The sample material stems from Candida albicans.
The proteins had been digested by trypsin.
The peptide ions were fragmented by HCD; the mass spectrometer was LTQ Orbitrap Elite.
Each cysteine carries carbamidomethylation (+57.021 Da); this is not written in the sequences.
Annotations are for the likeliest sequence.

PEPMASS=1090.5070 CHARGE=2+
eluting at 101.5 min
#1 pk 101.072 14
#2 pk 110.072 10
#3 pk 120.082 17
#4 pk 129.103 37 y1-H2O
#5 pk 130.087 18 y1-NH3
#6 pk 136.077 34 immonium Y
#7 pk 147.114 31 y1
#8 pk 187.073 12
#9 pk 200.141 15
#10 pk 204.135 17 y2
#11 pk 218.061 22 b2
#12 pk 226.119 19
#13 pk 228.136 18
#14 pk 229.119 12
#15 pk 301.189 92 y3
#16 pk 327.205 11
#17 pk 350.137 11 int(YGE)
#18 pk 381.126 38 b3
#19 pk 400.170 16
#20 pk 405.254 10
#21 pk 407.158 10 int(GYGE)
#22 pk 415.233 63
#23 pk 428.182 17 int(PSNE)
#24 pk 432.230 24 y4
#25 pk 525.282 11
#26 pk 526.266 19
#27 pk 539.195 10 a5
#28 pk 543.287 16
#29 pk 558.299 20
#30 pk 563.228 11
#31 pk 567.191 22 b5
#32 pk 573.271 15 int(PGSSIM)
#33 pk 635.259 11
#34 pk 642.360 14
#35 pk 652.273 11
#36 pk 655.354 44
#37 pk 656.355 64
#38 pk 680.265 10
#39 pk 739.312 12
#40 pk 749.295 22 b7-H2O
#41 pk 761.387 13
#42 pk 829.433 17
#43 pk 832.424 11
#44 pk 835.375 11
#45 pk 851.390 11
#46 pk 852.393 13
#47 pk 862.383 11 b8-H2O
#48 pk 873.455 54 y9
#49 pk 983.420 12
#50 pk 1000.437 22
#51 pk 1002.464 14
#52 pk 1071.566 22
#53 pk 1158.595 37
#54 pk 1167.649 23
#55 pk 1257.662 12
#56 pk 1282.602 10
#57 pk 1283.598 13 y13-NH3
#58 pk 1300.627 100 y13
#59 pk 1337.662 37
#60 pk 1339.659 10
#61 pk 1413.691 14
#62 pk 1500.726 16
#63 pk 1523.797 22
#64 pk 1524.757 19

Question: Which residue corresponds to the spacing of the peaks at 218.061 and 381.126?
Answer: It works out to 163.065, which fits tyrosine (Y) (residue mass 163.063).

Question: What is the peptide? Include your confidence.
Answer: CGYGELSLPSNEPGSSIMPGK (near certain)